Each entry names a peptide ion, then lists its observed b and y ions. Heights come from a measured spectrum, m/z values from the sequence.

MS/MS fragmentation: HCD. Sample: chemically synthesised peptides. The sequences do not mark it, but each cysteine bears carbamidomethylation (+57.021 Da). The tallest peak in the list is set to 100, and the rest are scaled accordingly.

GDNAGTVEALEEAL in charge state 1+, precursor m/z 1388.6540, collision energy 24
358.136, 1.0 (b4)
516.205, 4.0 (b6)
574.308, 2.0 (y5)
615.273, 14.0 (b7)
645.345, 4.0 (y6)
744.316, 21.0 (b8)
774.388, 24.0 (y7)
815.353, 38.0 (b9)
873.456, 5.0 (y8)
928.437, 59.0 (b10)
1031.526, 3.0 (y10)
1057.480, 52.0 (b11)
1102.563, 2.0 (y11)
1186.522, 79.0 (b12)
1216.606, 3.0 (y12)
1257.559, 100.0 (b13)

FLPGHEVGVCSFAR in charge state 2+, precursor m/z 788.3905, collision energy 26
261.160, 3.0 (b2)
552.293, 1.0 (b5)
581.277, 10.0 (y10(2+))
609.788, 2.0 (y11(2+))
640.287, 2.0 (y5)
658.314, 100.0 (y12(2+))
681.336, 1.0 (b6)
714.856, 4.0 (y13(2+))
780.404, 2.0 (b7)
796.377, 9.0 (y7)
895.445, 7.0 (y8)
1024.488, 6.0 (y9)
1161.547, 2.0 (y10)
1218.568, 3.0 (y11)
1315.621, 6.0 (y12)

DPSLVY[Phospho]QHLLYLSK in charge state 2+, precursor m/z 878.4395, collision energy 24
147.113, 1.0 (y1)
213.087, 1.0 (b2)
234.145, 9.0 (y2)
300.119, 5.0 (b3)
347.229, 7.0 (y3)
413.203, 7.0 (b4)
510.292, 10.0 (y4)
512.271, 11.0 (b5)
623.376, 4.0 (y5)
672.342, 4.0 (y10(2+))
705.329, 2.0 (b11(2+))
728.884, 13.0 (y11(2+))
736.460, 3.0 (y6)
772.400, 24.0 (y12(2+))
820.926, 100.0 (y13(2+))
873.519, 6.0 (y7)
1001.578, 5.0 (y8)
1020.419, 2.0 (b8)
1133.503, 4.0 (b9)
1244.608, 22.0 (y9)
1246.587, 8.0 (b10)
1343.676, 17.0 (y10)
1409.650, 5.0 (b11)
1456.760, 3.0 (y11)
1522.734, 5.0 (b12)
1543.792, 1.0 (y12)

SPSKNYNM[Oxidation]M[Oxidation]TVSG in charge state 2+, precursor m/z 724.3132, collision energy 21
163.071, 8.0 (y2)
185.092, 3.0 (b2)
262.140, 8.0 (y3)
272.124, 2.0 (b3)
363.187, 4.0 (y4)
400.219, 11.0 (b4)
510.223, 5.0 (y5)
514.262, 4.0 (b5)
543.223, 5.0 (b9(2+))
593.747, 31.0 (b10(2+))
632.271, 2.0 (y11(2+))
643.281, 100.0 (b11(2+))
657.258, 6.0 (y6)
677.325, 13.0 (b6)
680.797, 4.0 (y12(2+))
686.797, 49.0 (b12(2+))
771.301, 5.0 (y7)
791.368, 7.0 (b7)
934.365, 2.0 (y8)
938.404, 7.0 (b8)
1048.407, 2.0 (y9)
1085.439, 7.0 (b9)
1176.502, 1.0 (y10)
1186.487, 7.0 (b10)
1263.534, 2.0 (y11)
1285.555, 3.0 (b11)

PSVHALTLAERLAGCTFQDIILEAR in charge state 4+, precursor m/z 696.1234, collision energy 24
175.119, 7.9 (y1)
246.156, 9.5 (y2)
301.187, 6.3 (y5(2+))
375.199, 27.0 (y3)
445.758, 4.8 (b9(2+))
479.272, 12.7 (y8(2+))
488.283, 60.3 (y4)
588.330, 9.5 (b11(2+))
601.367, 100.0 (y5)
608.986, 6.3 (b17(3+))
644.872, 7.9 (b12(2+))
651.672, 7.9 (b18(3+))
680.391, 31.7 (b13(2+))
690.014, 68.3 (b19(3+))
708.902, 14.3 (b14(2+))
714.451, 27.0 (y6)
727.709, 4.8 (b20(3+))
765.404, 12.7 (b21(3+))
788.917, 20.6 (b15(2+))
819.472, 4.8 (b8)
829.478, 54.0 (y7)
839.441, 58.7 (b16(2+))
912.975, 33.3 (b17(2+))
957.536, 42.8 (y8)
977.004, 12.7 (b18(2+))
1034.518, 74.6 (b19(2+))
1091.060, 15.9 (b20(2+))
1104.605, 6.3 (y9)

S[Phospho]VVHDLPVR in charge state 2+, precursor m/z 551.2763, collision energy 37
175.119, 39.0 (y1)
267.074, 5.0 (b2)
274.187, 2.0 (y2)
368.709, 91.0 (y6(2+))
371.240, 38.0 (y3)
418.243, 13.0 (y7(2+))
467.777, 1.0 (y8(2+))
484.324, 100.0 (y4)
599.351, 90.0 (y5)
736.410, 66.0 (y6)
835.478, 16.0 (y7)

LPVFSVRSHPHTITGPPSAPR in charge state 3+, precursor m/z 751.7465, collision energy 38
172.108, 11.0 (y3(2+))
175.119, 43.0 (y1)
211.144, 49.0 (b2)
272.172, 18.0 (y2)
310.213, 11.0 (b3)
343.209, 11.0 (y3)
527.294, 11.0 (y5)
567.307, 13.0 (y11(2+))
624.346, 35.0 (y6)
679.870, 10.0 (b12(2+))
681.368, 47.0 (y7)
782.416, 82.0 (y8)
895.500, 55.0 (y9)
898.979, 19.0 (y17(2+))
972.514, 32.0 (y18(2+))
996.547, 100.0 (y10)
1022.048, 25.0 (y19(2+))
1023.573, 52.0 (b9)
1070.574, 15.0 (y20(2+))
1133.606, 18.0 (y11)
1230.659, 31.0 (y12)

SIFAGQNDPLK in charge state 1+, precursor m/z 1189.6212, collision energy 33
147.113, 12.0 (y1)
201.123, 13.0 (b2)
260.197, 9.0 (y2)
348.192, 35.0 (b3)
357.250, 100.0 (y3)
419.229, 14.0 (b4)
472.277, 22.0 (y4)
586.320, 34.0 (y5)
604.309, 7.0 (b6)
714.378, 12.0 (y6)
718.352, 3.0 (b7)
771.400, 33.0 (y7)
833.379, 18.0 (b8)
842.437, 25.0 (y8)
989.505, 27.0 (y9)

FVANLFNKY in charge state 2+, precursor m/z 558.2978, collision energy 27
182.081, 6.0 (y1)
247.144, 45.0 (b2)
310.176, 9.0 (y2)
318.181, 7.0 (b3)
424.219, 12.0 (y3)
432.224, 4.0 (b4)
484.764, 1.0 (y8(2+))
545.308, 6.0 (b5)
571.287, 19.0 (y4)
684.372, 10.0 (y5)
692.377, 1.0 (b6)
798.414, 18.0 (y6)
806.420, 2.0 (b7)
869.452, 100.0 (y7)
934.515, 1.0 (b8)
968.520, 10.0 (y8)